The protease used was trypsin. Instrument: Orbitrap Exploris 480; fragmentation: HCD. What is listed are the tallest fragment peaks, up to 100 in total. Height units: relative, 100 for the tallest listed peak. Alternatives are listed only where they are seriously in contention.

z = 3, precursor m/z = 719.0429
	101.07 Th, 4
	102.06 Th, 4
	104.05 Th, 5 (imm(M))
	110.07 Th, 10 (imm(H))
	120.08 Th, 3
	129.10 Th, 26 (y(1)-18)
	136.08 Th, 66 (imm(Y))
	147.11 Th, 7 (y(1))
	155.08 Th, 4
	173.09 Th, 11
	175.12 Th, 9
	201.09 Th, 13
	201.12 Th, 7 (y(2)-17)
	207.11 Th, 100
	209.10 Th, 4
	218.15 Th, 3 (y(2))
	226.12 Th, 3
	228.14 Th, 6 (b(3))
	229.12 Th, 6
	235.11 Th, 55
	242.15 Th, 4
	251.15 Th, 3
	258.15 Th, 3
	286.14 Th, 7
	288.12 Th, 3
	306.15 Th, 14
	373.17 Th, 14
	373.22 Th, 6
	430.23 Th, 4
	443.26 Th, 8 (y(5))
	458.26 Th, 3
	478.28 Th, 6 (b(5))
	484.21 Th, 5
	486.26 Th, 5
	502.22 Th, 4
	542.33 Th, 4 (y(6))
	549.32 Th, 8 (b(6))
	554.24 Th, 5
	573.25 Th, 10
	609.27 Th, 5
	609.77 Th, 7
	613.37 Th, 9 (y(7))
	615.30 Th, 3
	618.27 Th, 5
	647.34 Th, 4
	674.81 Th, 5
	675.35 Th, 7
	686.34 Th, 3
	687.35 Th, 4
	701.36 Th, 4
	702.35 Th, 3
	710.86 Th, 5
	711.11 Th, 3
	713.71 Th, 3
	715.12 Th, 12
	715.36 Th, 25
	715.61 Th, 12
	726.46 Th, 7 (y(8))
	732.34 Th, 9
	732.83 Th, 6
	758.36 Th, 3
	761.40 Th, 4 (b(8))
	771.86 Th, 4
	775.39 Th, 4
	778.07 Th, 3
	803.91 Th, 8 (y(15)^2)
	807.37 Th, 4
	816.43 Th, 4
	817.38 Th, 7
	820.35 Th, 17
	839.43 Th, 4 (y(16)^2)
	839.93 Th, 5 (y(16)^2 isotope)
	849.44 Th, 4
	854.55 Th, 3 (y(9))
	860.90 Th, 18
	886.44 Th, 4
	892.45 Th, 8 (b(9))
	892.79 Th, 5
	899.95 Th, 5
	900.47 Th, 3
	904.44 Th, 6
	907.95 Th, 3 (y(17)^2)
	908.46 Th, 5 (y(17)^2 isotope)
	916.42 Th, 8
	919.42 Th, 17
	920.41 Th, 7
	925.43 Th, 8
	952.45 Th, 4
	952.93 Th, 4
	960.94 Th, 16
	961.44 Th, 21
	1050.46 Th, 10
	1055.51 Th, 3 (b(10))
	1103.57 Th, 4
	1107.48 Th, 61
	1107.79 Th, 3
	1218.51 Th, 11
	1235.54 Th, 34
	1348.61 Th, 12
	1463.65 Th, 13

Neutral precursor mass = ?
Take the m/z, subtract 1.00728, multiply what remains by 3, and you get 2154.107 Da.

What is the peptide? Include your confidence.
{"GGLLHAPDMYMDKIAVGPAAK": "99%"}

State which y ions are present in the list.
y1, y2, y5, y6, y7, y8, y9, y15, y16 and y17.

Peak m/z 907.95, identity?
You are looking at y(17)^2 at m/z 907.95, which corresponds to the last 17 residues (HAPDMYMDKIAVGPAAK), charge 2+.

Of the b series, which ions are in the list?
b3, b5, b6, b8, b9 and b10.